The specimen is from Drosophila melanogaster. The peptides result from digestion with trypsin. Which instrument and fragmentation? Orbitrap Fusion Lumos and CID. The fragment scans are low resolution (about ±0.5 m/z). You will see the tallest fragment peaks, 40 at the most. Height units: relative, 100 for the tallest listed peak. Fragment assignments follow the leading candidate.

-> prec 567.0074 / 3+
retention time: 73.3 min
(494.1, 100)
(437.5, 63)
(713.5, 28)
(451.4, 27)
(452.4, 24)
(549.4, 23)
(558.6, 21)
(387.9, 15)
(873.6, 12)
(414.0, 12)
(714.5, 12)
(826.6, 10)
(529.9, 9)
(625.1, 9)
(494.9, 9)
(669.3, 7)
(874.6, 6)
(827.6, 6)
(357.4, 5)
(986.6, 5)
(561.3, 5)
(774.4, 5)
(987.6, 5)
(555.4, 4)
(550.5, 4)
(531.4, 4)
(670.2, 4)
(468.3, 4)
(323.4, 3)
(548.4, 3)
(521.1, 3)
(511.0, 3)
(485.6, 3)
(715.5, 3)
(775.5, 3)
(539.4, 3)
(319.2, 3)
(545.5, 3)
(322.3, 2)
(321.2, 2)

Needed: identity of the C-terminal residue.
It is lysine (K).

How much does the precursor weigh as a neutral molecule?
1698.000 Da = 3 × (m/z − 1.00728).

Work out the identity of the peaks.
y(1) (451.4), y(3) (713.5), y(3)²⁺ (357.4), y(4) (826.6), y(4)²⁺ (414.0), b(4) (774.4), b(4)²⁺ (387.9), b(5) (873.6), b(5)²⁺ (437.5), b(6) (986.6), b(6)²⁺ (494.1), b(8)²⁺ (625.1), y(2)-H2O (548.4), y(2)-NH3 (549.4), b(7)-H2O²⁺ (558.6), y(2)-NH3 M+1 (550.5), y(3) M+1 (714.5), b(4) M+1 (775.5), y(4) M+1 (827.6), b(5) M+1 (874.6)

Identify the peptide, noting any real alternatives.
(+304.21)-LNNQVLFDK(+304.21) (prob. 98%)

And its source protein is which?
Small ribosomal subunit protein eS25 (RpS25, P48588), residues 43 to 51.

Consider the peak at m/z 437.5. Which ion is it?
Identity of m/z 437.5: b(5)²⁺ - the first 5 residues (LNNQV), charge 2+.